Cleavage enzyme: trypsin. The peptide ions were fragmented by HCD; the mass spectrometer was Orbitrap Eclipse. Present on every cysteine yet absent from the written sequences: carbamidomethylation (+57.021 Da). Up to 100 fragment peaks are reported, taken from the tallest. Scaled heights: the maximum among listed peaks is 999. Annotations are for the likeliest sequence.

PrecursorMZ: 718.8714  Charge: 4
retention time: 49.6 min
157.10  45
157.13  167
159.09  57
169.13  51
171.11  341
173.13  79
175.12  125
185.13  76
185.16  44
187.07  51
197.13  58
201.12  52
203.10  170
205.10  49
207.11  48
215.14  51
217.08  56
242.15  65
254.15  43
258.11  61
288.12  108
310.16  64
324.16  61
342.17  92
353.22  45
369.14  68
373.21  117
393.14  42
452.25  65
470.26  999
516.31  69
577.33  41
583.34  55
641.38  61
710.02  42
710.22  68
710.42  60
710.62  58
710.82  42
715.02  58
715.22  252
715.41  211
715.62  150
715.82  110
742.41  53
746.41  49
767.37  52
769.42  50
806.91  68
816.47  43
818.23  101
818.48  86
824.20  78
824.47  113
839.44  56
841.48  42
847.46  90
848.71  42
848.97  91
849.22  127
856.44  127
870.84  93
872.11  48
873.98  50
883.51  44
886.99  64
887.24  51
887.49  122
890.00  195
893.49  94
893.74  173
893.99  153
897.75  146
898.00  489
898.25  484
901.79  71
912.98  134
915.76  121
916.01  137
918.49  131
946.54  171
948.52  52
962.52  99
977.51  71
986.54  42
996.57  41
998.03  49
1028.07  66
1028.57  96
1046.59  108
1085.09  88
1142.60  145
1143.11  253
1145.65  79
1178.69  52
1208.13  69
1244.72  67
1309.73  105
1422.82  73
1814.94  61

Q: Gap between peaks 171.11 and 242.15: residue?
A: The separation is 71.04, consistent with alanine (A) at residue mass 71.04.

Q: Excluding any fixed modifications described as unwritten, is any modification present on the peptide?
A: Negative.

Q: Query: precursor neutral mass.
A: The expression (m/z − 1.00728) × 4 evaluates to 2871.456 Da.

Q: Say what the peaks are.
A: y3 = 373.21; y4 = 470.26; y5 = 583.34; y6 = 746.41; y7 = 847.46; y8 = 918.49; y9 = 1046.59; y10 = 1145.65; y11 = 1244.72; y15 2+ = 890.00; y16 2+ = 946.54; y17 2+ = 1028.07; y18 2+ = 1085.09; y19 2+ = 1142.60; y20 2+ = 1208.13; y21 3+ = 839.44; b2 = 171.11; b3 = 242.15; y4-H2O = 452.25; y9-H2O = 1028.57; internal AAD = 258.11; internal ADT = 288.12; internal PPE = 324.16; internal DNY = 393.14; y19 2+ M+1 = 1143.11

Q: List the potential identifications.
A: VAADTMDNYLMFQKVVKATYIPPEK, probability 99%

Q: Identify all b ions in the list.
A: b2 and b3.